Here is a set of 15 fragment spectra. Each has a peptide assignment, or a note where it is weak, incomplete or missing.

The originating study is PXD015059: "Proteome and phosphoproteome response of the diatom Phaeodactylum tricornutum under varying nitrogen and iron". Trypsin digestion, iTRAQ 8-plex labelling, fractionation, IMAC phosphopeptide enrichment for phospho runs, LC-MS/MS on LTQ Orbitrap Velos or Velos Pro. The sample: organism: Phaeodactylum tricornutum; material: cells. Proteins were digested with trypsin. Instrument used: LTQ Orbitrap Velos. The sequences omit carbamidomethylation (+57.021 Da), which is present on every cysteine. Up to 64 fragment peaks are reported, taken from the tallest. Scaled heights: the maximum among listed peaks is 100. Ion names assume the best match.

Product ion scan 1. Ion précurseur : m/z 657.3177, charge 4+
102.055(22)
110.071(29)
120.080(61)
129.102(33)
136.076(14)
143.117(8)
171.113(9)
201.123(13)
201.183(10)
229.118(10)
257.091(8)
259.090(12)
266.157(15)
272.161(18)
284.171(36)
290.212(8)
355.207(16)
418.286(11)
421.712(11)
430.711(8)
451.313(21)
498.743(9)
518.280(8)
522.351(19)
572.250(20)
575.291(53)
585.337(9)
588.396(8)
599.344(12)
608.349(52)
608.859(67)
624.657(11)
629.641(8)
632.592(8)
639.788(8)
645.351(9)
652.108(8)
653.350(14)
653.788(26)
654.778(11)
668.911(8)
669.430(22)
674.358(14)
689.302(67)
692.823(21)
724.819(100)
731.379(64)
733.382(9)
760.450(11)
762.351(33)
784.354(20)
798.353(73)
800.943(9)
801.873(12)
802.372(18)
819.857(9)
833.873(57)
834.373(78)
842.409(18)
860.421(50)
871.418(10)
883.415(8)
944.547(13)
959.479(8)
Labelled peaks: 284.171 y2 +HK | 355.207 y3 +A | 575.291 y5 +GY | 674.358 y6 +V | 731.379 y7 +G | 860.421 y8 +E | 430.711 y8++ | 959.479 y9 +V | 762.351 b6 | 572.250 b9++ +PHM[Oxidation] | 653.788 b10++ +Y | 689.302 b11++ +A | 724.819 b12++ +A | 798.353 b13++ +F | 833.873 b14++ +A | 883.415 b15++ +V | 129.102 y1-H2O | 842.409 y8-H2O | 421.712 y8-H2O++ | 143.117 internal AV-CO | 171.113 internal AV | 201.123 internal VE-CO | 229.118 internal VE | 102.055 imm E | 110.071 imm H | 120.080 imm F | 136.076 imm Y | 834.373 b14++ isotope
Top hit: YRNDNVPHM[Oxidation]YAAFAVEGVGYAHK with an M+1 precursor, probability 85%; or YRNDNVP[Oxidation]HMYAAFAVEGVGYAHK with an M+1 precursor, probability 10%
Too few site-determining ions to place the modification firmly.
Calculated mass: 2624.2230 Da
Stretches of unproven order: Y1-V6, P7-M9, G19-Y20, H22-K23

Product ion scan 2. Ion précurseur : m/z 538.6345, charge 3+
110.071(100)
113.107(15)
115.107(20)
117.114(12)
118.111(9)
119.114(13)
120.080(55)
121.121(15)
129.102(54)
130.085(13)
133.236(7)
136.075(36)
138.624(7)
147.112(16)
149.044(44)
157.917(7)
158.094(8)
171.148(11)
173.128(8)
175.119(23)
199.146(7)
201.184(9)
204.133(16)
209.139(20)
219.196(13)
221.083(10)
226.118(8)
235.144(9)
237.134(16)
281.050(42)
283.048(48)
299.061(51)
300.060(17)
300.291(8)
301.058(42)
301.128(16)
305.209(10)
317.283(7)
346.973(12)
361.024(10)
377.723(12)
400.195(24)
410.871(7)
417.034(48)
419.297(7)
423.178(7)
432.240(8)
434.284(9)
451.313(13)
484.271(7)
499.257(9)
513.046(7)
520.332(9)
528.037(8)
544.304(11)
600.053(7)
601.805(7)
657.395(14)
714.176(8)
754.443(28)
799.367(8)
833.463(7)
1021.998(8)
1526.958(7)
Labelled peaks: 147.112 y1 +K | 204.133 y2 +G | 432.240 y4 +VE | 657.395 y6 +PK | 754.443 y7 +P | 377.723 y7++ | 400.195 b3 +VYH | 499.257 b4 +V | 129.102 y1-H2O | 130.085 y1-NH3 | 235.144 a2 | 110.071 imm H | 120.080 imm F | 136.075 imm Y
Top hit: VYHVVFNPPKVEGK with an M+1 precursor, probability 98%
Calculated mass: 1611.8773 Da
Stretches of unproven order: V1-H3, V5-N7, P9-K10, V11-E12

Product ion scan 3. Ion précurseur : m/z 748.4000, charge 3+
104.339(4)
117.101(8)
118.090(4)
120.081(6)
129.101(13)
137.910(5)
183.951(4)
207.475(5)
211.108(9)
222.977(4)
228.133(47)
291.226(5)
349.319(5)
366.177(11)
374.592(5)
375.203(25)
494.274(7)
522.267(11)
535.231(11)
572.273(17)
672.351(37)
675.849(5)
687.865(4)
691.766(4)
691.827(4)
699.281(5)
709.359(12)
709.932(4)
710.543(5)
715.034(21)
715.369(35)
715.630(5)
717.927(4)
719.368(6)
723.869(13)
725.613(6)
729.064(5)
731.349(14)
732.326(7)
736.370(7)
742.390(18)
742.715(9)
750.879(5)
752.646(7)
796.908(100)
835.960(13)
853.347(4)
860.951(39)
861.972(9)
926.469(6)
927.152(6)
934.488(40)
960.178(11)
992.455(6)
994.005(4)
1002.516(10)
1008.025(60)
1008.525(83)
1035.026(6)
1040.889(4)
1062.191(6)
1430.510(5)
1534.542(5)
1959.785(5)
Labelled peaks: 572.273 y5 | 796.908 y14++ | 860.951 y15++ +K | 934.488 y16++ +F | 1008.025 y17++ +F | 672.351 y17+++ | 715.034 y18+++ +Q | 228.133 b2 +VQ | 375.203 b3 +F | 522.267 b4 +F | 835.960 b14++ | 211.108 b2-NH3 | 494.274 a4 | 742.390 parent-NH3+++ | 120.081 imm F | 715.369 y18+++ isotope | 1008.525 y17++ isotope
Top hit: VQFFKPISQLRPNDNGPER with an M+1 precursor, probability 90%
Calculated mass: 2241.1654 Da
Stretches of unproven order: P6-D14, N15-R19

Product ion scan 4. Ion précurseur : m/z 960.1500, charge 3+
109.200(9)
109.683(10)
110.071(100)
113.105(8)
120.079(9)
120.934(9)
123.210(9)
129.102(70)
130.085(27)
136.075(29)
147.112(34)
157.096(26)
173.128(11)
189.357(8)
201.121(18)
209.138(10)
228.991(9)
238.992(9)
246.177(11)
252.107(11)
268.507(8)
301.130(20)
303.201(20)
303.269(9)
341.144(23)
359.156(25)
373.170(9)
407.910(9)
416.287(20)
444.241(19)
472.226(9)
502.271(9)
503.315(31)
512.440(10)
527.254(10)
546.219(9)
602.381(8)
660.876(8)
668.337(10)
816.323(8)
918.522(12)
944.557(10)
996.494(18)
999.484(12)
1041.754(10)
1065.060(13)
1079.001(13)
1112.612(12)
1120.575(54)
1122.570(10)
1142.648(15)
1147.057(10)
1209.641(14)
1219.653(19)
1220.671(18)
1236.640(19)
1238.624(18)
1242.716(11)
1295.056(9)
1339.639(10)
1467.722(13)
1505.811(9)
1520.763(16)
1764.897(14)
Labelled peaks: 147.112 y1 +K | 246.177 y2 +V | 303.201 y3 +G | 416.287 y4 +L | 503.315 y5 +S | 602.381 y6 +V | 918.522 y9 +NTT | 1120.575 y11 +SD | 1219.653 y12 +V | 1764.897 y17 | 996.494 y19++ +NI | 157.096 b2 +GV | 359.156 b4 +DS | 999.484 b9 | 1520.763 b14 | 130.085 y1-NH3 | 341.144 b4-H2O | 1238.624 b12-H2O | 1339.639 b13-H2O | 1079.001 b20-NH3++ | 129.102 a2 | 173.128 internal SI-CO | 201.121 internal SI | 252.107 internal HN | 301.130 internal YH | 110.071 imm H | 136.075 imm Y
Top hit: GVDSILYHNISGTYHVSDNTTVSLGVK with an M+2 precursor, probability 95%
Calculated mass: 2875.4352 Da
Stretches of unproven order: G1-V2, D3-S4, I5-H8, S11-Y14, S17-D18, N19-T21

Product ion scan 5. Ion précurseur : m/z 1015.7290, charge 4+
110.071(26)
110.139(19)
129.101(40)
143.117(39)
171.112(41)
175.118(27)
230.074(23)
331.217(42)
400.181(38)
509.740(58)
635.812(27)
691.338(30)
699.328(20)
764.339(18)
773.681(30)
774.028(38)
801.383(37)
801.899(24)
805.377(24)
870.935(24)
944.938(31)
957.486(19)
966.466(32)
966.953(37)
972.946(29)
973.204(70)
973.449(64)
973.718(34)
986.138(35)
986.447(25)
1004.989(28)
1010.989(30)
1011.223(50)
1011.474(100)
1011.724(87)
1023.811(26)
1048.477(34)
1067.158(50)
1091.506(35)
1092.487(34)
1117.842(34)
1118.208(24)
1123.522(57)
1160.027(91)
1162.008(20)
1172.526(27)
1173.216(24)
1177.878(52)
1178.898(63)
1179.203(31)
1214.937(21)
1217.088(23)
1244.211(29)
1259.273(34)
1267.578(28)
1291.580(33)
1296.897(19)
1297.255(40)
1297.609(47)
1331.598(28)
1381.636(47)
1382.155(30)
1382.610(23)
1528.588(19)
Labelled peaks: 175.118 y1 +R | 331.217 y2 +R | 509.740 y8++ | 801.383 y13++ | 966.466 y16++ +TND | 1091.506 y18++ +SY | 1160.027 y19++ +H | 773.681 y19+++ | 1331.598 y22++ +ETI | 1067.158 y27+++ | 1259.273 y32+++ | 1297.255 y33+++ +N | 171.112 b2 +AV | 400.181 b4 +ND | 691.338 b6 +KY | 764.339 b14++ | 1172.526 b21++ | 973.449 b9-NH3 | 1381.636 b13-NH3 | 143.117 a2 | 1011.223 parent-H2O++++ | 1011.474 parent-NH3++++ | 230.074 internal ND | 110.071 imm H | 1011.724 parent-NH3++++ isotope
Top hit: AVNDKYGIEN[Deamidated]GHVETIHSYTNDQNLIDNYHSADRR, probability 35%; or AVNDKYGIENGHVETIHSYTN[Deamidated]DQNLIDNYHSADRR, probability 25%; or AVNDKYGIENGHVETIHSYTNDQNLIDNYHSADRR with an M+1 precursor, probability 20%; or something unlisted, probability 20%
Deamidation and a 13C precursor both add about 1 Da.

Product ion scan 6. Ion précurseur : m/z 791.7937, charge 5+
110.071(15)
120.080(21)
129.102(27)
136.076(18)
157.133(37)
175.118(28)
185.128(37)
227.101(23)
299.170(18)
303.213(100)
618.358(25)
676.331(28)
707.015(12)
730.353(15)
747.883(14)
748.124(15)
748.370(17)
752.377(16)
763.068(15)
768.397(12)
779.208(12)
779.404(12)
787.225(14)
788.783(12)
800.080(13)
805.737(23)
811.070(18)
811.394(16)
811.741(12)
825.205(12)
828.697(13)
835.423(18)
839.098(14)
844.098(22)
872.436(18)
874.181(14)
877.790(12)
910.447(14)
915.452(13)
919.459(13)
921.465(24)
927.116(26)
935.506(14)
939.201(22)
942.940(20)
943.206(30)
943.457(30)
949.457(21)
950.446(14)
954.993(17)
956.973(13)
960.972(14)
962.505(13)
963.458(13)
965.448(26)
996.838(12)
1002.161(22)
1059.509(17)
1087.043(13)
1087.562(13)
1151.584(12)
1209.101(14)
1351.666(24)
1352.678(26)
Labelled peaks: 175.118 y1 +R | 303.213 y2 +K | 618.358 y5 +LSD | 962.505 y8 +NMV | 1351.666 y11 +PEY | 676.331 y11++ | 1087.043 y20++ | 805.737 y22+++ +EI | 872.436 y24+++ +TV | 921.465 y25+++ +F | 996.838 y27+++ +PE | 185.128 b2 +LA | 299.170 b3 +N | 965.448 b8 | 943.457 b26+++ | 910.447 y16-NH3++ | 157.133 a2 | 227.101 internal PE | 110.071 imm H | 120.080 imm F | 136.076 imm Y | 1352.678 y11 isotope
Top hit: LANYM[Oxidation]NKNPEFTVEIAGHASNVGKPEYNMVLSDKR with an M+2 precursor, probability 70%; or LANYMNKNP[Oxidation]EFTVEIAGHASNVGKPEYNMVLSDKR with an M+2 precursor, probability 10%; or something unlisted, probability 20%
Too few site-determining ions to place the modification firmly.

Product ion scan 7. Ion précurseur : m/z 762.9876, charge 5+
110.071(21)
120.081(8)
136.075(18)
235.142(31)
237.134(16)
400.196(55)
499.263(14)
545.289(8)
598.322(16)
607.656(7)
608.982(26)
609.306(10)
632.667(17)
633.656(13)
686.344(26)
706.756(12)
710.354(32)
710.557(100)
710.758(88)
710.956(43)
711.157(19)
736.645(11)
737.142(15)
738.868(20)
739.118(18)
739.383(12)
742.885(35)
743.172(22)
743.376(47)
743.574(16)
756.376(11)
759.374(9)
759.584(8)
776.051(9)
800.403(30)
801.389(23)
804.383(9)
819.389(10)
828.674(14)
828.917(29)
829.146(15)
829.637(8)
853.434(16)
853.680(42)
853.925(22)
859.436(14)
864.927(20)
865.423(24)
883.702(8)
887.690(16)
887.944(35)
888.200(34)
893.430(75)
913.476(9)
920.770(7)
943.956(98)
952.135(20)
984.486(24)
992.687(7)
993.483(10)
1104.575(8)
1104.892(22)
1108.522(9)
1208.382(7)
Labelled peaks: 819.389 y7 | 686.344 y12++ | 742.885 y13++ +L | 800.403 y14++ +D | 864.927 y15++ +E | 893.430 y16++ +G | 943.956 y17++ +T | 993.483 y18++ +V | 1108.522 y20++ +DD | 952.135 y26+++ | 984.486 y27+++ +P | 710.354 y32^5 | 400.196 b3 +VYH | 499.263 b4 +V | 859.436 b7 +VFN | 608.982 b16+++ | 776.051 b21+++ | 801.389 y7-H2O | 235.142 a2 | 759.374 parent-NH3^5 | 110.071 imm H | 120.081 imm F | 136.075 imm Y | 710.557 y32^5 isotope | 710.758 y32^5 2nd isotope | 710.956 y32^5 3rd isotope | 865.423 y15++ isotope
Top hit: VYHVVFNPPKVEGKDDVTGEDLAIRPDDEEATVR with an M+1 precursor, probability 90%
Calculated mass: 3808.8908 Da
Stretches of unproven order: V1-Y2, V5-N7, P9-K14, A23-D27, D28-R34

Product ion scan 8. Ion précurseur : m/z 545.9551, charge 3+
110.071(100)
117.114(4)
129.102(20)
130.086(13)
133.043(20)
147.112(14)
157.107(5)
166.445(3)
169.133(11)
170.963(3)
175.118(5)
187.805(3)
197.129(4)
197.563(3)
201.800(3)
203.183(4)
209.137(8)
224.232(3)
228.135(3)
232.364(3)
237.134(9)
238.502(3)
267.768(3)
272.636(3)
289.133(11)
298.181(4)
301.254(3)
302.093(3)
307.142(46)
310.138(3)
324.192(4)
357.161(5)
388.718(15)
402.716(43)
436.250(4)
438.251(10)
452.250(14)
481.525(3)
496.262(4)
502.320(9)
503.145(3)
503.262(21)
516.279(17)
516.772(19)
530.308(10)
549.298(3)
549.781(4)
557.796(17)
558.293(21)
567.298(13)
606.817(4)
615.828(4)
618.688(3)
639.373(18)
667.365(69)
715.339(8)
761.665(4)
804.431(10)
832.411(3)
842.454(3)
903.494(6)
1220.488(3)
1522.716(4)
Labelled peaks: 147.112 y1 +K | 307.142 y2 +C | 503.262 y4 +PV | 832.411 y7 +VQ[Deamidated]T | 530.308 b4 | 667.365 b5 +H | 804.431 b6 +H | 402.716 b6++ | 903.494 b7 +V | 452.250 b7++ | 516.772 b8++ +Q[Deamidated] | 567.298 b9++ +T | 615.828 b10++ +P | 129.102 y1-H2O | 130.086 y1-NH3 | 289.133 y2-H2O | 715.339 y6-H2O | 237.134 b2-NH3 | 558.293 b9-H2O++ | 606.817 b10-H2O++ | 639.373 a5 | 169.133 internal PV-CO | 197.129 internal PV | 357.161 internal PVC | 110.071 imm H | 133.043 imm C(cam)
Top hit: RPYIHHVQ[Deamidated]TPVCK, probability 90%
Calculated mass: 1634.8351 Da
Precursor error: +5.1 ppm
Stretches of unproven order: R1-I4

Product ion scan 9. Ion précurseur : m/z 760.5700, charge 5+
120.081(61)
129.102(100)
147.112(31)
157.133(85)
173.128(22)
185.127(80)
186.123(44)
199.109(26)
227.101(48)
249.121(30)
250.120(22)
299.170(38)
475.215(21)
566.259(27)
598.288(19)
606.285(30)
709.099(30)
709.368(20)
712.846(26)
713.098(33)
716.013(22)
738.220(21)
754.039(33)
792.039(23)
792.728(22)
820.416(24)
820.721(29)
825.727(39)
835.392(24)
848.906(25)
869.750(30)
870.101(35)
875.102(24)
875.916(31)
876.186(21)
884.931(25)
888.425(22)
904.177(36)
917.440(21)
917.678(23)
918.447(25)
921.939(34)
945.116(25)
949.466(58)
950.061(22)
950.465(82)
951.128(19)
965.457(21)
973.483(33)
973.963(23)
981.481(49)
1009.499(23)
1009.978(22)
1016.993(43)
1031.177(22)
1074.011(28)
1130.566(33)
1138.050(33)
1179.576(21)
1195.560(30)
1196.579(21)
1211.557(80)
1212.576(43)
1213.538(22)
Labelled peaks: 147.112 y1 +K | 1211.557 y10 | 606.285 y10++ | 848.906 y15++ | 981.481 y18++ +GHA | 1016.993 y19++ +A | 716.013 y20+++ +I | 1138.050 y21++ +E | 185.127 b2 +LA | 299.170 b3 +N | 949.466 b8 | 918.447 b16++ | 129.102 y1-H2O | 875.916 y16-NH3++ | 157.133 a2 | 475.215 internal PEFT | 120.081 imm F | 950.465 b8 isotope
Top hit: LANYMNKNPEFTVEIAGHASNVGKPEYNM[Oxidation]VLSDK with an M+2 precursor, probability 70%; or LANYMNKNPEFTVEIAGHASNVGKP[Oxidation]EYNMVLSDK with an M+2 precursor, probability 10%; or LANYMN[Deamidated]KNPEFTVEIAGHASNVGKPEYNM[Oxidation]VLSDK with an M+1 precursor, probability 5%; or something unlisted, probability 15%

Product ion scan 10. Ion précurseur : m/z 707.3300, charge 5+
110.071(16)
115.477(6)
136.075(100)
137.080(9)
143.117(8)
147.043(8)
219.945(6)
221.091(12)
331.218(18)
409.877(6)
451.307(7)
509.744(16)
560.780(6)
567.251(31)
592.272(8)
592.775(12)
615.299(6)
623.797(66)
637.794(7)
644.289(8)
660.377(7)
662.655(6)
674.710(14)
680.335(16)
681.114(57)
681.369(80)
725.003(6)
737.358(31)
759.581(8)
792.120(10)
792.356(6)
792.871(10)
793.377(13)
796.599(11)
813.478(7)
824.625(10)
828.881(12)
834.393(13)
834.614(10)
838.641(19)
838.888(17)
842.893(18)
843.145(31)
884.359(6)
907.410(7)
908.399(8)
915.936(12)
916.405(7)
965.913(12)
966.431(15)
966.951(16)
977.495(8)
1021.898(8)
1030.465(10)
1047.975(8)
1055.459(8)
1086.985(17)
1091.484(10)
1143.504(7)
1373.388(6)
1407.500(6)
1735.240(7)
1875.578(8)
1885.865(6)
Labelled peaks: 331.218 y2 +RR | 509.744 y8++ | 567.251 y9++ +D | 623.797 y10++ +I | 680.335 y11++ +L | 737.358 y12++ +N | 915.936 y15++ +NDQ | 966.431 y16++ +T | 1047.975 y17++ +Y | 1091.484 y18++ +S | 221.091 b2 +YG | 908.399 b16++ | 965.913 b17++ +D | 644.289 b17+++ | 1086.985 b19++ +QN | 725.003 b19+++ | 1143.504 b20++ +L | 792.871 y13-NH3++ | 907.410 y15-NH3++ | 792.356 b14-NH3++ | 842.893 b15-NH3++ | 110.071 imm H | 136.075 imm Y | 137.080 imm Y isotope | 793.377 y13-NH3++ isotope
Top hit: YGIENGHVETIHSYTNDQNLIDNYHSADRR with an M+1 precursor, probability 70%; or YGIEN[Deamidated]GHVETIHSYTNDQNLIDNYHSADRR, probability 15%
Deamidation and a 13C precursor both add about 1 Da.

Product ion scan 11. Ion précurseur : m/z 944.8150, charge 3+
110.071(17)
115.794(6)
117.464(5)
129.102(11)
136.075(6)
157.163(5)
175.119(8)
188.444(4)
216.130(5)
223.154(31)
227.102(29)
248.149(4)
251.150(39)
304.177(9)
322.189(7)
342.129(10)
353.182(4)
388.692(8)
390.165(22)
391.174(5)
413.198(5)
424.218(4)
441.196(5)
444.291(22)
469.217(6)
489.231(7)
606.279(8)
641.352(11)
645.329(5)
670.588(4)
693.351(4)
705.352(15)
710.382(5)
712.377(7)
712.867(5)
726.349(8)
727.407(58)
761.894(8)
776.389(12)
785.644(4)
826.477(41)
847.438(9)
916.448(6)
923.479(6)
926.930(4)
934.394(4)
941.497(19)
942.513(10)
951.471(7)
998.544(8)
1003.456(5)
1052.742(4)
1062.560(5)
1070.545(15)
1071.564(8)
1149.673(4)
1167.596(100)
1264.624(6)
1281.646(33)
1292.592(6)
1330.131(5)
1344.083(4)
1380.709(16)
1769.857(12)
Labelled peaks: 175.119 y1 +R | 444.291 y4 +VVA | 727.407 y7 +PAD | 826.477 y8 +V | 941.497 y9 +D | 1070.545 y10 +E | 1167.596 y11 +P | 1281.646 y12 +N | 1380.709 y13 +V | 1769.857 y16 +PEY | 251.150 b2 +HL | 322.189 b3 +A | 469.217 b4 +M[Oxidation] | 606.279 b5 +H | 705.352 b6 +V | 353.182 b6++ | 776.389 b7 +A | 388.692 b7++ | 847.438 b8 +A | 424.218 b8++ | 1062.560 b10 +SK | 726.349 b13++ +PEY | 1003.456 b18++ | 710.382 y7-NH3 | 923.479 y9-H2O | 1264.624 y12-NH3 | 304.177 b3-H2O | 641.352 b6-CH4SO | 916.448 b9-H2O | 223.154 a2 | 227.102 internal PE | 342.129 internal PED | 390.165 internal PEY | 441.196 internal PEDV | 489.231 internal PEYV | 110.071 imm H | 136.075 imm Y
Top hit: HLAM[Oxidation]HVAASKPEYVNPEDVPADVVAR with an M+1 precursor, probability 98%
Calculated mass: 2830.4072 Da
Stretches of unproven order: H1-L2, S9-K10, P11-Y13, P20-D22, V23-A25

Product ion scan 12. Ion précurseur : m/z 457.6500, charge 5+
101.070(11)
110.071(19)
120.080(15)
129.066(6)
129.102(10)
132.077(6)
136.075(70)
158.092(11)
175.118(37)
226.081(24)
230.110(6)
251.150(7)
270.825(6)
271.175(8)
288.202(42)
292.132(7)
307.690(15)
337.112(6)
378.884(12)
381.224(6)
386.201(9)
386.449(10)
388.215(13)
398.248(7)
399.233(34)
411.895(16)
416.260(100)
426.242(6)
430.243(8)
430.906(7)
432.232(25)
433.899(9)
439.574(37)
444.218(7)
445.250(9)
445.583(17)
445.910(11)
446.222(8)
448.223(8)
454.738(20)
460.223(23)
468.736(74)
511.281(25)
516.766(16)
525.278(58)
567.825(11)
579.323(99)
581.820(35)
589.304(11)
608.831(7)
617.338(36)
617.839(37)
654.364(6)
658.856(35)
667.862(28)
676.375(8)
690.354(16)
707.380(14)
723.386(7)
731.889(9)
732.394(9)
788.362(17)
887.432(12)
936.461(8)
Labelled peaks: 175.118 y1 +R | 288.202 y2 +L | 416.260 y3 +Q | 579.323 y4 +Y | 707.380 y5 +Q | 936.461 b8 | 468.736 b8++ | 525.278 b9++ +I | 581.820 b10++ +L | 388.215 b10+++ | 617.338 b11++ +A | 411.895 b11+++ | 667.862 b12++ +T | 731.889 b13++ +Q | 158.092 y1-NH3 | 271.175 y2-NH3 | 398.248 y3-H2O | 399.233 y3-NH3 | 690.354 y5-NH3 | 460.223 b8-NH3++ | 516.766 b9-NH3++ | 608.831 b11-NH3++ | 658.856 b12-H2O++ | 251.150 internal LH | 101.070 imm Q | 110.071 imm H | 120.080 imm F | 136.075 imm Y | 617.839 b11++ isotope | 732.394 b13++ isotope
Top hit: KDGTHFLHILATQNQYQLR with an M+1 precursor, probability 95%
Calculated mass: 2282.1920 Da
Stretches of unproven order: K1-H8

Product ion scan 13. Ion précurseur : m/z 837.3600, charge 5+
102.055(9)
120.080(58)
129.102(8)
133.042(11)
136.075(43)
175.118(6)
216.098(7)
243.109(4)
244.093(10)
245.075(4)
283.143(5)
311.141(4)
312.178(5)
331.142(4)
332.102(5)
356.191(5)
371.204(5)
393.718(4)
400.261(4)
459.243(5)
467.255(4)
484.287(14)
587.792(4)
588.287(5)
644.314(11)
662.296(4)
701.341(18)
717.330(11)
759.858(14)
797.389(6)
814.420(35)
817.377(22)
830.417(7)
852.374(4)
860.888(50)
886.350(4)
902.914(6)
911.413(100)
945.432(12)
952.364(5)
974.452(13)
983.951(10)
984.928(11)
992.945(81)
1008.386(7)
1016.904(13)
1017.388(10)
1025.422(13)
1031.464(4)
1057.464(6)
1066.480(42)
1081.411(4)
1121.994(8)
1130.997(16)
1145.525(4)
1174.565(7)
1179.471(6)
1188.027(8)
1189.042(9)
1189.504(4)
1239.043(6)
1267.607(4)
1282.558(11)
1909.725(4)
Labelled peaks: 175.118 y1 +R | 312.178 y2 +H | 459.243 y3 +F | 588.287 y4 +E | 717.330 y5 +E | 830.417 y6 +I | 945.432 y7 +D | 1174.565 y9 +TK | 587.792 y9++ | 759.858 y12++ +NTE | 817.377 y13++ +D | 860.888 y14++ +S | 911.413 y15++ +T | 992.945 y16++ +Y | 662.296 y16+++ | 1066.480 y17++ +F | 1130.997 y18++ +E | 1188.027 y19++ +N | 371.204 b3 +KNQ | 484.287 b4 +L | 644.314 b5 +C | 701.341 b6 +G | 814.420 b7 +L | 974.452 b8 +C | 1031.464 b9 +G | 1145.525 b10 +N | 1025.422 b18++ | 852.374 y14-NH3++ | 902.914 y15-NH3++ | 983.951 y16-H2O++ | 1057.464 y17-H2O++ | 1121.994 y18-H2O++ | 467.255 b4-NH3 | 797.389 b7-NH3 | 952.364 b17-NH3++ | 1016.904 b18-NH3++ | 216.098 internal TN | 243.109 internal NQ | 244.093 internal NE | 245.075 internal DE | 331.142 internal LCG | 332.102 internal CGN | 356.191 internal NQL | 102.055 imm E | 120.080 imm F | 133.042 imm C(cam) | 136.075 imm Y
Top hit: KNQLCGLCGNNDDESTNEFYTSDNTETKDIEEFHR with an M+2 precursor, probability 60%; or KNQLCGLCGNNDDESTN[Deamidated]EFYTSDNTETKDIEEFHR with an M+1 precursor, probability 30%; or KNQLCGLCGNN[Deamidated]DDESTNEFYTSDNTETKDIEEFHR with an M+1 precursor, probability 5%
Deamidation and a 13C precursor both add about 1 Da.

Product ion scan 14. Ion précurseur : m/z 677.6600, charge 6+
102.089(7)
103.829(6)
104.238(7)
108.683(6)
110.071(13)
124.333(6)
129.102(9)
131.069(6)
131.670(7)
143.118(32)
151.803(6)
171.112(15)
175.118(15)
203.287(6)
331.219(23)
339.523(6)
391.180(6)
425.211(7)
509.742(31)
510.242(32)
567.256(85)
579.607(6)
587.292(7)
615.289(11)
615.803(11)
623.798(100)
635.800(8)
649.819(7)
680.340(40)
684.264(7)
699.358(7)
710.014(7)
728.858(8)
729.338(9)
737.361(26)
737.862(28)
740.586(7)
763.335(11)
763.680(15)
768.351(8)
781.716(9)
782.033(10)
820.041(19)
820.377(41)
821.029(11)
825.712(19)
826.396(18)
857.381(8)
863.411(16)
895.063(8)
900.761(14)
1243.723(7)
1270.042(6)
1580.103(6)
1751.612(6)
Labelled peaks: 175.118 y1 +R | 331.219 y2 +R | 509.742 y8++ | 567.256 y9++ +D | 623.798 y10++ +I | 680.340 y11++ +L | 737.361 y12++ +N | 171.112 b2 +AV | 710.014 b19+++ | 820.041 b22+++ +TND | 587.292 y5-NH3 | 615.289 y10-NH3++ | 728.858 y12-NH3++ | 143.118 a2 | 110.071 imm H | 510.242 y8++ isotope | 737.862 y12++ isotope | 820.377 b22+++ isotope
Top hit: AVNDKYGIENGHVETIHSYTNDQNLIDNYHSADRR with an M+2 precursor, probability 50%; or AVNDKYGIEN[Deamidated]GHVETIHSYTNDQNLIDNYHSADRR with an M+1 precursor, probability 20%; or AVNDKYGIENGHVETIHSYTNDQN[Deamidated]LIDNYHSADRR with an M+1 precursor, probability 5%; or something unlisted, probability 25%
Deamidation and a 13C precursor both add about 1 Da.

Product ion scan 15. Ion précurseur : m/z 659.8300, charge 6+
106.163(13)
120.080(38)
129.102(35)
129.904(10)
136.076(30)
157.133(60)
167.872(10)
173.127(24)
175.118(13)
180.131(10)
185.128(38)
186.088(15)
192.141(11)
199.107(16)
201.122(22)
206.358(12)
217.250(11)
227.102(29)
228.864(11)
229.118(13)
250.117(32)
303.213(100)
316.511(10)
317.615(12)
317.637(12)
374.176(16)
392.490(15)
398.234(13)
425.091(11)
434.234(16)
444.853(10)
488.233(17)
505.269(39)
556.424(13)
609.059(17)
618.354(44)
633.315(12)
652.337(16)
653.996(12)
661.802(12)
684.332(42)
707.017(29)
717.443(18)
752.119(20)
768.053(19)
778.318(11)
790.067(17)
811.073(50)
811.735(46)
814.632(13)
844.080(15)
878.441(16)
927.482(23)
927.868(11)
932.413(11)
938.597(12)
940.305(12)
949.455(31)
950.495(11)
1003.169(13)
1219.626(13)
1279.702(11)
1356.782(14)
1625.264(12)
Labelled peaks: 175.118 y1 +R | 303.213 y2 +K | 505.269 y4 +SD | 618.354 y5 +L | 684.332 y11++ | 768.053 y21+++ | 811.073 y22+++ +E | 844.080 y23+++ +V | 185.128 b2 +LA | 949.455 b8 | 661.802 b11++ +PEF | 652.337 y11-CH4SO++ | 932.413 b8-NH3 | 157.133 a2 | 173.127 internal TV-CO | 186.088 internal AN | 199.107 internal PE-CO | 201.122 internal TV | 227.102 internal PE | 229.118 internal VE | 120.080 imm F | 136.076 imm Y
Top hit: LANYMNKNPEFTVEIAGHASNVGKPEYNM[Oxidation]VLSDKR with an M+1 precursor, probability 70%; or LANYMNKNPEFTVEIAGHASNVGKP[Oxidation]EYNMVLSDKR with an M+1 precursor, probability 10%; or LANYMNKNPEFTVEIAGHASN[Deamidated]VGKPEYNM[Oxidation]VLSDKR, probability 10%; or something unlisted, probability 10%